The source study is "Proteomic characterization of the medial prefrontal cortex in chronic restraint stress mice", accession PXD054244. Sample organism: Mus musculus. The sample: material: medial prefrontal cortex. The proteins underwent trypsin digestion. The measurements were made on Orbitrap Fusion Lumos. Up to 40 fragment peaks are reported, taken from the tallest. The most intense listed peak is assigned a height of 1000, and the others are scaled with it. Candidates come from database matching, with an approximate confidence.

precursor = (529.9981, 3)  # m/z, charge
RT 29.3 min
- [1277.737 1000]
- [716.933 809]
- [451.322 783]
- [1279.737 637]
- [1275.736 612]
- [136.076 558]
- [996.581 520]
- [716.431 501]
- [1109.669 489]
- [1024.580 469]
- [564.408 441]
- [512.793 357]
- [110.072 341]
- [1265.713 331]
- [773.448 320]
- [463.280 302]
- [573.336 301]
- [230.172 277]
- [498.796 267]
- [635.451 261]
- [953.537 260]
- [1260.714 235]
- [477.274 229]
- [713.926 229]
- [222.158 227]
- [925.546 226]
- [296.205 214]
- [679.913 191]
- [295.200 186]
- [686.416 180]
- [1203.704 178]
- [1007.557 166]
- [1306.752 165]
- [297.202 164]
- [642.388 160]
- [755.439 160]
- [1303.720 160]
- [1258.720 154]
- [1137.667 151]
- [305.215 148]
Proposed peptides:
1. [TMTpro]-REISYAIK[TMTpro] - 90%
PTMs: a TMTpro tag on the N-terminus and a TMTpro tag on K8
Chemical formula: C60[13C]14H124N14[15N]4O19
Error: +5.3 ppm
Share of listed intensity explained: 44%
Bond coverage: 3 of 7
Labelled peaks:
- y1, 451.322
- immonium Y, 136.076
- a6, 996.581
- y7-H2O, 1109.669
- b6, 1024.580
- y2, 564.408
- b6^2+, 512.793
- b4-NH3, 773.448
- b2-NH3, 573.336
- y3, 635.451
- b5, 953.537
- b5^2+, 477.274
- a5, 925.546
- b3-NH3, 686.416
- b6-NH3, 1007.557
- b7, 1137.667
- cleaved tag, 305.215